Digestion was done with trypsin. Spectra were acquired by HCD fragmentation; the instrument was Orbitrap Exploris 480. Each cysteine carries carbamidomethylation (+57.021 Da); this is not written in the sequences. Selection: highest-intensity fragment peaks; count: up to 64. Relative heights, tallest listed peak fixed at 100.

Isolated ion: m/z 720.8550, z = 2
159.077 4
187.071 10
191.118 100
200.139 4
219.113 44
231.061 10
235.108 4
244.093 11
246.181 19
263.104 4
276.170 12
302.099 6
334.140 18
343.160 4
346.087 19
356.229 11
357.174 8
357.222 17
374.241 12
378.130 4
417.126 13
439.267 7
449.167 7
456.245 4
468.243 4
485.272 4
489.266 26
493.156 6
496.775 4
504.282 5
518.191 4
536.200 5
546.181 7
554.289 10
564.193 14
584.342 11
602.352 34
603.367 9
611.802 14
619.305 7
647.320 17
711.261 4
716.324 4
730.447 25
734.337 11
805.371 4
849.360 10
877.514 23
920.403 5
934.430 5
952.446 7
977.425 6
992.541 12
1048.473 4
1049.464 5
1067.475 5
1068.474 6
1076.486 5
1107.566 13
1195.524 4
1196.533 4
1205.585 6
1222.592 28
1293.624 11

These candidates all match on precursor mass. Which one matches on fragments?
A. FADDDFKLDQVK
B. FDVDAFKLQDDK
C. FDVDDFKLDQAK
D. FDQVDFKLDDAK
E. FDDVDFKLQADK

Best fit: A

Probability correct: 99%
Peaks accounted for: 191.12 [a2], 219.11 [b2], 602.35 [y5], 1222.59 [y10], 489.27 [y4], 730.45 [y6], 877.51 [y7], 346.09 [int DDD], 246.18 [y2], 334.14 [b3], 647.32 [y11++], 611.80 [y10++], 564.19 [b5], 1107.57 [y9], 417.13 [int ADDD], 374.24 [y3], 992.54 [y8], 276.17 [int FK], 1293.62 [y11], 244.09 [int DQ], 356.23 [y3-H2O], 584.34 [y5-H2O], 554.29 [y9++], 231.06 [int DD], 187.07 [int AD], 357.17 [int LDQ], 449.17 [b4], 546.18 [b5-H2O], 952.45 [b8], 493.16 [int DDDF], 1068.47 [b9 isotope], 302.10 [int ADD], 504.28 [int DFKL], 536.20 [a5], 1067.48 [b9], 934.43 [b8-H2O], 1049.46 [b9-H2O], 159.08 [int AD-CO], 1196.53 [b10 isotope], 263.10 [int DF], 485.27 [int KLDQ], 496.78 [y8++], 1195.52 [b10], 456.25 [int LDQV], 711.26 [b6], 235.11 [int DF-CO], 378.13 [int DDF], 343.16 [int DQV]